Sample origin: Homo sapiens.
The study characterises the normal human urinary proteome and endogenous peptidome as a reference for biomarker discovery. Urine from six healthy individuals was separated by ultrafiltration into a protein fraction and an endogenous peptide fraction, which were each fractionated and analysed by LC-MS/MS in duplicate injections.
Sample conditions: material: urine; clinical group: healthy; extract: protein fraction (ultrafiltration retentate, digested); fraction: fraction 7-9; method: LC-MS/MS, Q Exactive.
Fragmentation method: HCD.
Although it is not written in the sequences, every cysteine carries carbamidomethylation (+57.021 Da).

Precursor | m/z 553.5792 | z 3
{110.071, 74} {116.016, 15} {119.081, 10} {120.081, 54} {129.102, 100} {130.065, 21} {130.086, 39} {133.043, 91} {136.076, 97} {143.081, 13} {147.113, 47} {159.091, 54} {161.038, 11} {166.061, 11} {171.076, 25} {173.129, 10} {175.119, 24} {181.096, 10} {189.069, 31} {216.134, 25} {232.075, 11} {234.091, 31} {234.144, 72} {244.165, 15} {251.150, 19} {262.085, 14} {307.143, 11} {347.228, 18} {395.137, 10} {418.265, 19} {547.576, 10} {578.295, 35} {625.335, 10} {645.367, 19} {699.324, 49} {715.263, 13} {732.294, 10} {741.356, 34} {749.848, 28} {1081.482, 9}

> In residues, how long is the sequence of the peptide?
Its length is 13 residues.

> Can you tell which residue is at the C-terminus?
Lysine, K.

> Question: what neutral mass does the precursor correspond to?
1657.716 Da, where the mass equals 3 times (m/z − 1.00728).

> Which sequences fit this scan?
CTCRPGWYCALSK (confidence 0.99)

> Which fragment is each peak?
129.102 y1-H2O
130.086 y1-NH3
133.043 a1
136.076 Imm-Y
147.113 y1
159.091 Imm-W
216.134 y2-H2O
232.075 int. CA
234.091 a2
234.144 y2
262.085 b2
347.228 y3
395.137 int. YCA
418.265 y4
547.576 parent-H2O^3
578.295 y5
699.324 y11^2
715.263 b6-NH3
732.294 b6
741.356 y6
749.848 y12^2

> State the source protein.
Tumor necrosis factor receptor superfamily member 1B (TNFRSF1B, P20333), residues 118 to 130.